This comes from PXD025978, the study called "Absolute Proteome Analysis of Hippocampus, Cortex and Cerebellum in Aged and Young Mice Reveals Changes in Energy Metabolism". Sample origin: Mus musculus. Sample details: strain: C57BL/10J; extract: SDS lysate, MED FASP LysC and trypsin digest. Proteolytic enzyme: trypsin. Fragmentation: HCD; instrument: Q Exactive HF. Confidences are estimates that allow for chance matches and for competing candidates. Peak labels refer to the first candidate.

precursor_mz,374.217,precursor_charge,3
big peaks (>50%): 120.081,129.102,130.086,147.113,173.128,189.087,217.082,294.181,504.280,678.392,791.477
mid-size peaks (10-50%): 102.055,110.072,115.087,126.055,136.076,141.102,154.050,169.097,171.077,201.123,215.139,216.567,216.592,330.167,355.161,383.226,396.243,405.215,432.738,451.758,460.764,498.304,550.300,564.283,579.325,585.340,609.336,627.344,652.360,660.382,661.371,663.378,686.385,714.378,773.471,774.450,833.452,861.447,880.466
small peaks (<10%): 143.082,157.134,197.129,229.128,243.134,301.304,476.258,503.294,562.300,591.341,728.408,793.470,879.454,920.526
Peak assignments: y1+ +K = 147.113, y2+ +F = 294.181, y4+ +RE = 579.325, y5+ +V = 678.392, y6+ +I = 791.477, y6++ = 396.243, y7+ +E = 920.526, y7++ = 460.764, y8++ +S = 504.280, b2+ +LS = 201.123, b3+ +E = 330.167, y1-H2O+ = 129.102, y1-NH3+ = 130.086, y3-H2O+ = 405.215, y4-NH3+ = 562.300, y5-H2O+ = 660.382, y5-NH3+ = 661.371, y6-H2O+ = 773.471, y6-NH3+ = 774.450, y7-H2O++ = 451.758, a2+ = 173.128, internal-SE-CO = 189.087, internal-EI-CO = 215.139, internal-SE = 217.082, internal-EI = 243.134, internal-EIVR = 498.304, Imm-E = 102.055, Imm-F = 120.081
First choice: LSEIVREFK (confidence 0.99)
Modified residues: none | Matched intensity: 70% | Backbone bonds with an ion: 7 of 8 | Precursor neutral mass: 1119.629 Da | Residues whose order the peaks leave open: R6-E7